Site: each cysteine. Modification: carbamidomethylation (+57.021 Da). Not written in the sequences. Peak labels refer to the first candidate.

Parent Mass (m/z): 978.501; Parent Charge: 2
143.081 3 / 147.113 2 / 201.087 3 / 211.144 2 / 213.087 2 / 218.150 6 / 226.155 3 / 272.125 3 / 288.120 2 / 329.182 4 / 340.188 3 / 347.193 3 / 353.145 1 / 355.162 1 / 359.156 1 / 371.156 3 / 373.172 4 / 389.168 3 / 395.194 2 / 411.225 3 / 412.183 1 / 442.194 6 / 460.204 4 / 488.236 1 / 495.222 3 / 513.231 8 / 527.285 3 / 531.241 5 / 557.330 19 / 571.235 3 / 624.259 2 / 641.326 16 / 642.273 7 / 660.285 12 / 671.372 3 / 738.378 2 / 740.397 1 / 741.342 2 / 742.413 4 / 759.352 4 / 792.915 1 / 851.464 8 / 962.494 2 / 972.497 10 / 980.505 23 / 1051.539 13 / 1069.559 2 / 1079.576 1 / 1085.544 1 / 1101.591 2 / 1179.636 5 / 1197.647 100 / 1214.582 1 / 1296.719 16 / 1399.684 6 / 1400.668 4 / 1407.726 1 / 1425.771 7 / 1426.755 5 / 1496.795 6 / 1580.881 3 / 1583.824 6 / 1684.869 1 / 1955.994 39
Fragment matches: [(1197.647, "y(11)"), (1955.994, "prec"), (557.330, "y(5)"), (1296.719, "y(12)"), (641.326, "internal-PKTEAN"), (660.285, "b(7)"), (972.497, "y(9)"), (513.231, "b(6)-H2O"), (1425.771, "y(13)"), (642.273, "b(7)-H2O"), (1583.824, "y(15)"), (1399.684, "b(14)"), (442.194, "b(5)-H2O"), (1496.795, "y(14)"), (218.150, "y(2)"), (1179.636, "y(11)-H2O"), (531.241, "b(6)"), (759.352, "b(8)"), (329.182, "y(3)-H2O"), (373.172, "b(4)"), (460.204, "b(5)"), (742.413, "y(7)"), (389.168, "internal-AETS"), (143.081, "b(2)"), (272.125, "b(3)"), (201.087, "internal-AE"), (347.193, "y(3)"), (340.188, "internal-PLE"), (411.225, "internal-PLEA"), (671.372, "y(6)"), (527.285, "internal-PKTEA"), (226.155, "internal-PK"), (288.120, "internal-SAE"), (147.113, "y(1)"), (741.342, "b(8)-H2O"), (211.144, "internal-PL"), (355.162, "b(4)-H2O"), (1684.869, "y(16)"), (1214.582, "b(12)"), (412.183, "internal-EANP"), (1085.544, "b(11)")]
Suggested sequence: AAETSAEVPKTEANPLEAK
How sure: 0.99
Formula: C83H138N22O32
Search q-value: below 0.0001
Residues whose order the peaks leave open: P9-K10, P15-L16

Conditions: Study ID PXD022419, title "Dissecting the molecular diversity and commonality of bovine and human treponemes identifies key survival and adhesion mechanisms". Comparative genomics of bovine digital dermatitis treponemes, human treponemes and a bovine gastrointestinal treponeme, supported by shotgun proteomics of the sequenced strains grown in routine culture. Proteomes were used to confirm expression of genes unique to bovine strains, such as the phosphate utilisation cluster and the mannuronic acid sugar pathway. Conditions of this sample: organism: Treponema phagedenis; material: cell pellet. Protease: trypsin. Spectra were acquired on Q Exactive.